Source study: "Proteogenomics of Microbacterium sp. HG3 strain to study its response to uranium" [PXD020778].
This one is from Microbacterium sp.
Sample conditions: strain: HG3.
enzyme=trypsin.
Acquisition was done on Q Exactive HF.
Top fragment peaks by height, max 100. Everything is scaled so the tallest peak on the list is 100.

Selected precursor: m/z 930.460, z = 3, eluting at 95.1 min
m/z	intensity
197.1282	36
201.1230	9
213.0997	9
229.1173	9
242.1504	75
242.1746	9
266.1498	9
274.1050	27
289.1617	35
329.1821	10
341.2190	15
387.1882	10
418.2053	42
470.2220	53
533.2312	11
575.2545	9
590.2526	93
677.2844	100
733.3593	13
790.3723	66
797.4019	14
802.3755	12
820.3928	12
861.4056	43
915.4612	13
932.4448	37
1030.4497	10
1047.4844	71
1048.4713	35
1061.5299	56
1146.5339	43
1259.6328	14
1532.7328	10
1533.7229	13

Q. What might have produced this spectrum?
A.
#1 AAVVSSM[Oxidation]ASLQPVSADLVDAALSGDENR, high, 99%

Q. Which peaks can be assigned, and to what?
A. 289.16 [y2], 418.21 [y3], 533.23 [y4], 590.25 [y5], 677.28 [y6], 790.37 [y7], 861.41 [y8], 932.44 [y9], 1047.48 [y10], 1146.53 [y11], 1259.63 [y12], 1532.73 [y15], 242.15 [b3], 341.22 [b4], 733.36 [b8], 820.39 [b9], 1061.53 [b11], 1030.45 [y10-17], 802.38 [b9-18], 915.46 [b10-18], 197.13 [internal-PV], 201.12 [internal-SL], 229.12 [internal-DL], 274.11 [internal-SAD], 329.18 [internal-SLQ], 387.19 [internal-SADL], 470.22 [internal-PVSAD], 1533.72 [y15 isotope]